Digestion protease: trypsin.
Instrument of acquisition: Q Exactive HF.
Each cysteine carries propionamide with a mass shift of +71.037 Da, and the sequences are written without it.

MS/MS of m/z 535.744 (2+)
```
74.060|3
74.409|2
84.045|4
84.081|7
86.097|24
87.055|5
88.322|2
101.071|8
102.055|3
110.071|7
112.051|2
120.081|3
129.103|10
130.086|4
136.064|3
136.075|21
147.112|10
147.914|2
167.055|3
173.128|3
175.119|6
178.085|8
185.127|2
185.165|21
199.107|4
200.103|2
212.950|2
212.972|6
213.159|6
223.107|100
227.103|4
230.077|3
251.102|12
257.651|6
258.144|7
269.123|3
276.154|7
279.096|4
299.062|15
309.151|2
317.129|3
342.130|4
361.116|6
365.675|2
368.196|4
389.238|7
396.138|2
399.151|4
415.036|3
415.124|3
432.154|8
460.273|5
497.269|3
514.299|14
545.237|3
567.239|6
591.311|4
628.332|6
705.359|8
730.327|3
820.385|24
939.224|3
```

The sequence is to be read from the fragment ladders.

Precursor m/z 535.744 at 2+ works out to 1069.473 Da neutral mass.

y fragments, read from the C-terminus, starting with one water and one proton (19.018):
y1 147.112: +128.094 = K
y2 276.154: +129.042 = E
y3 389.238: +113.084 = L/I
y4 460.273: +71.035 = A
y5 591.311: +131.038 = M
y6 705.359: +114.048 = N
y7 820.385: +115.026 = D
Gap between the last y ion and the whole peptide (MH+): 250.10 = a gap that may be S + Y (this step gives no order)

These steps get as far as <gap 250.10>DNMALEK, leaving the gaps open. Leu and Ile weigh the same, so both are written L.

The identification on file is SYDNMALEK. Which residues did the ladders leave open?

250.10: SY, 250.095 by calculation
Calculated mass 1069.475 Da; observed 1069.473 Da.

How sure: 99%
Peak assignments:
84.045 imm(E-18)
84.081 imm(K-17)
86.097 imm(L/I)
87.055 imm(N)
102.055 imm(E)
129.103 y_1-18
130.086 y_1-17
136.075 imm(Y)
147.112 y_1
185.127 internal AL
223.107 a_2
230.077 internal DN
251.102 b_2
258.144 y_2-18
276.154 y_2
279.096 internal YD
317.129 internal NMA
361.116 internal DNM
389.238 y_3
432.154 internal DNMA
460.273 y_4
591.311 y_5
705.359 y_6
820.385 y_7